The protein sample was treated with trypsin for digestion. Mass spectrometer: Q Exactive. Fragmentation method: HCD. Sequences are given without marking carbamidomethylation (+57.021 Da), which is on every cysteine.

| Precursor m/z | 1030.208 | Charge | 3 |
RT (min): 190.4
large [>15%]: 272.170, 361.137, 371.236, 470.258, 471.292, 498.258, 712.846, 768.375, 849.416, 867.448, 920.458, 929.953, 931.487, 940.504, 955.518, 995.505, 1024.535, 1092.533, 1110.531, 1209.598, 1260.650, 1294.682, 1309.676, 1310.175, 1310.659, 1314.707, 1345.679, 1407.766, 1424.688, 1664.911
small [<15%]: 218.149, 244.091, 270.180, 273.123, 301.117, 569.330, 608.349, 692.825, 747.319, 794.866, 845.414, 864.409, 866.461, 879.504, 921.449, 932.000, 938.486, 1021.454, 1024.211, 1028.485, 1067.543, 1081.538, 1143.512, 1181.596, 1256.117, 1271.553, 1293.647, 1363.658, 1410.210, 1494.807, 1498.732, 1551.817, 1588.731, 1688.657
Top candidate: GLLEAVTDRPELLSGLNTVDGAVCHPGVAK, confident
Elemental formula: C133H222N38O44S | Backbone bonds with an ion: 17 of 29 | Measured neutral mass: 3087.602 Da | Residues the ladder does not order: G1-R9, P10-E11, P26-V28, A29-K30
Peaks accounted for:
218.149 → y2
244.091 → int DGA
471.292 → y5
498.258 → y10++
608.349 → y6
712.846 → y14++
768.375 → y7
867.448 → y8
921.449 → y9-NH3
931.487 → b18-H2O++
932.000 → b18-NH3++
938.486 → y9
940.504 → b18++
955.518 → b9
995.505 → y10
1024.211 → precursor-H2O+++
1024.535 → precursor-NH3+++
1067.543 → y21++
1092.533 → y11-H2O
1110.531 → y11
1181.596 → b11
1209.598 → y12
1294.682 → b12
1309.676 → b25++
1310.175 → b25++ isotope
1310.659 → y13
1407.766 → b13
1424.688 → y14
1494.807 → b14
1551.817 → b15
1664.911 → b16